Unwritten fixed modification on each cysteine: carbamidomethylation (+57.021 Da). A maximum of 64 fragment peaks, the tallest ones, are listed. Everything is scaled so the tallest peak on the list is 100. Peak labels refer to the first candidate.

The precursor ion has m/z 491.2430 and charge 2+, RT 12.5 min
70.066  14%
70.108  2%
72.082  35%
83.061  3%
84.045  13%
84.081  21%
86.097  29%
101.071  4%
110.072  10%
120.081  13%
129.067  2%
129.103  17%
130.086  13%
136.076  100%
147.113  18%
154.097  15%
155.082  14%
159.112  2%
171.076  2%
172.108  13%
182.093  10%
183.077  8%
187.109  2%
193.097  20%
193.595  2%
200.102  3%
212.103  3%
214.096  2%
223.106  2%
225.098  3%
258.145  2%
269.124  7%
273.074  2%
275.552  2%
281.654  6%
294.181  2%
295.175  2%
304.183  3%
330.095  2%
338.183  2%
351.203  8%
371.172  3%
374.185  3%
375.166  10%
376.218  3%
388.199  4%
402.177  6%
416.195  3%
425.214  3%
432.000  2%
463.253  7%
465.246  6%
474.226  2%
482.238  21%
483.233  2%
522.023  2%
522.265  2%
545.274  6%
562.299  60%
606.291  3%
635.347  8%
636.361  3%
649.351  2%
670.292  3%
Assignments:
- y1+, 147.113
- y2+, 294.181
- y3+, 351.203
- y4+, 465.246
- y5+, 562.299
- y5++, 281.654
- b2+, 200.102
- y1-H2O+, 129.103
- y1-NH3+, 130.086
- y5-NH3+, 545.274
- b2-H2O+, 182.093
- b2-NH3+, 183.077
- b4-H2O+, 402.177
- b7-H2O+, 670.292
- a1+, 101.071
- a2+, 172.108
- precursor-H2O++, 482.238
- internal-AG, 129.067
- internal-PN, 212.103
- internal-PNG, 269.124
- internal-YPN, 375.166
- internal-PNGF, 416.195
- imm(P), 70.066
- imm(Q-NH3), 84.045
- imm(K-NH3), 84.081
- imm(F), 120.081
- imm(Y), 136.076
Interpretation: QAGYPNGFK, 99%
Modified residues: none
Elemental formula: C45H64N12O13
Precursor error: -0.1 ppm
Matched intensity: 66%
Bonds covered: 6 of 8
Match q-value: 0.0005
Stretches of unproven order: Q1-A2, G3-Y4
Looks chimeric with: ISHSPLVSSVSTQK, 3+, precursor 490.60. Ions: b3+ 338.183, y3+ 376.218, b4+ 425.214, y4+ 463.253, b5+ 522.265, b6+ 635.347, y6+ 649.351

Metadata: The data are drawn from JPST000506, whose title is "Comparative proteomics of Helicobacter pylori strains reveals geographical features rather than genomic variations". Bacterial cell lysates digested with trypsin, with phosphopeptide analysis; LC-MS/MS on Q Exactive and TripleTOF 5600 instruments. Sample conditions: organism: Helicobacter pylori. The digestion used trypsin.